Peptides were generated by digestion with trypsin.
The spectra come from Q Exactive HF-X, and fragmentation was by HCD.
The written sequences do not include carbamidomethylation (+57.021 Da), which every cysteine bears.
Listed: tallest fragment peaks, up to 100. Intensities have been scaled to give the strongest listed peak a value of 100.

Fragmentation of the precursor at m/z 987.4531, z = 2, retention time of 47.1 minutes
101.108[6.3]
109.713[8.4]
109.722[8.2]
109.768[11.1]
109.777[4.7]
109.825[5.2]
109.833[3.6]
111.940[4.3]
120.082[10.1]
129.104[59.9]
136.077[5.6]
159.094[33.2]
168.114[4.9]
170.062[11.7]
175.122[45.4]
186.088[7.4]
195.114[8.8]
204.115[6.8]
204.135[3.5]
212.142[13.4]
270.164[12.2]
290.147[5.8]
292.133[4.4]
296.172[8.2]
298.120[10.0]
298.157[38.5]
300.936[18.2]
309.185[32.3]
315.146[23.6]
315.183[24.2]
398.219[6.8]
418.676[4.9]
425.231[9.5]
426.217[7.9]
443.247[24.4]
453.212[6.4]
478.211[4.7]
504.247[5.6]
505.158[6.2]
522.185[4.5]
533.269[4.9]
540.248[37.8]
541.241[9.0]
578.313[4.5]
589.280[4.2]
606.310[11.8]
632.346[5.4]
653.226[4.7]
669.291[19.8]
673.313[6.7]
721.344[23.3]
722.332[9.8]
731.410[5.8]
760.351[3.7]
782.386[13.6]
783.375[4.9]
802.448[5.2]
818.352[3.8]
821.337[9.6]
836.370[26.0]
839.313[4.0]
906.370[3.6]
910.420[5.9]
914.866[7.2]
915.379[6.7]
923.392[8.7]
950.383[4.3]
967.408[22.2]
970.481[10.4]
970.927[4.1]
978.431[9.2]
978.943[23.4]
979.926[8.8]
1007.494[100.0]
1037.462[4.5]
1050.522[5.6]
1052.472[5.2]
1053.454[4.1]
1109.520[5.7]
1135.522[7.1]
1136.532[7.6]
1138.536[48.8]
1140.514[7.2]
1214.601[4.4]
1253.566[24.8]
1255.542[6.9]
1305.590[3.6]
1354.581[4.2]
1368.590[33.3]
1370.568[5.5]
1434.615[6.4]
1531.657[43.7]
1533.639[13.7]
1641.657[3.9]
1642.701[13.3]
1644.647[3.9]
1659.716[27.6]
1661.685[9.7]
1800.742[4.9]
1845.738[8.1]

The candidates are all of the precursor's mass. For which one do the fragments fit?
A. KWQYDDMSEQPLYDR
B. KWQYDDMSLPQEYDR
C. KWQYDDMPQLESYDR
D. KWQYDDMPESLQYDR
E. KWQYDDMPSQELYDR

C, sequence KWQYDDMPQLESYDR.

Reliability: 99%
Peaks accounted for:
1007.49: y8
1138.54: y9
175.12: y1
1531.66: y12
298.16: b2-NH3
540.25: y4
1368.59: y11
159.09: imm(W)
1659.72: y13
836.37: b6
1253.57: y10
443.25: b3
315.18: b2
315.15: int. WQ
978.94: prec-NH3(2+)
721.34: b5
967.41: b7
669.29: y5
782.39: y6
1642.70: y13-NH3
606.31: b4
821.34: y13-H2O(2+)
425.23: b3-H2O
978.43: prec-H2O(2+)
923.39: y14(2+)
426.22: b3-NH3
914.87: y14-NH3(2+)
1434.62: b11
453.21: y3
101.11: a1
910.42: y7
290.15: y2
136.08: imm(Y)
504.25: y8(2+)
478.21: int. WQY
578.31: a4
522.19: int. QYDD
292.13: int. QY
950.38: b7-NH3
589.28: b4-NH3
1641.66: y13-H2O
818.35: b6-H2O
1305.59: b10